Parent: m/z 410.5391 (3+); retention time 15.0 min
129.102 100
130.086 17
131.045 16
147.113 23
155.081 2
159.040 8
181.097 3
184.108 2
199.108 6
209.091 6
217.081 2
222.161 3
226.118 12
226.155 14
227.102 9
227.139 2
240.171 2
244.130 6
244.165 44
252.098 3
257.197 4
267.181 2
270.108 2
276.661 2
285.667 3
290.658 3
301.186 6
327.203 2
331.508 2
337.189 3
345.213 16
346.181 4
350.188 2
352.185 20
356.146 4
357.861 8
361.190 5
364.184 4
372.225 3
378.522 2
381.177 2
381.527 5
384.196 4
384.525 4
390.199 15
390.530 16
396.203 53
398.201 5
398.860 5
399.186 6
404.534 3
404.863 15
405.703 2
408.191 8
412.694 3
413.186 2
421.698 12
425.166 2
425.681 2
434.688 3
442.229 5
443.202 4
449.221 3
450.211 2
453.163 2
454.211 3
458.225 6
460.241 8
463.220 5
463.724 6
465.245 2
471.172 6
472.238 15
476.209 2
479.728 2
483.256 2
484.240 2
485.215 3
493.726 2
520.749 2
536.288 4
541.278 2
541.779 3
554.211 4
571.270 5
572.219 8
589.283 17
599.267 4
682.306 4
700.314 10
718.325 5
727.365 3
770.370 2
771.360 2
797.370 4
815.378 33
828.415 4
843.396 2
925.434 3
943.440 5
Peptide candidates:
* [Carbamyl]-DKKPEEDTPK	fairly high
Elemental formula: C51H84N14O21 | Theoretical neutral mass: 1228.5935 Da | Error: +1.6 ppm | Explained intensity: 58% | Backbone bonds with an ion: 9 of 9 | Source protein: Ankyrin repeat domain-containing protein 17 isoform X1 (LOC113496677, A0A7E5VUF2) | Residues: 1813-1822 | Observed mass: 1228.595 Da | Order not fixed by the main ion series: none
Assigned peaks: 129.102: y1-H2O; 130.086: y1-NH3; 131.045: a1; 147.113: y1; 159.040: b1; 226.155: y2-H2O; 227.139: y2-NH3; 244.165: y2; 270.108: b2-NH3; 327.203: y3-H2O; 345.213: y3; 356.146: internal PEE; 357.861: y9(3+); 398.201: b3-NH3; 399.186: y7-H2O(2+); 404.534: p-H2O(3+); 404.863: p-NH3(3+); 408.191: y7(2+); 434.688: b7-NH3(2+); 442.229: y4-H2O; 443.202: b7(2+); 460.241: y4; 463.724: y8-NH3(2+); 471.172: internal PEED; 472.238: y8(2+); 484.240: internal KPEE; 485.215: b8-NH3(2+); 493.726: b8(2+); 536.288: y9(2+); 571.270: y5-H2O; 572.219: internal PEEDT; 589.283: y5; 700.314: y6-H2O; 718.325: y6; 770.370: b6; 797.370: y7-H2O; 815.378: y7

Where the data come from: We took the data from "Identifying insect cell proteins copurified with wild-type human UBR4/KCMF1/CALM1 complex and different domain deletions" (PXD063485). Derived from Trichoplusia ni. The sample: strain: High Five cells; material: purified recombinant human UBR4/KCMF1/CALM1 complex with copurified insect proteins; extract: HisTrap affinity and size-exclusion purification. The protease used was trypsin. Peptides were fragmented with HCD and the spectra were recorded on Orbitrap Exploris 480.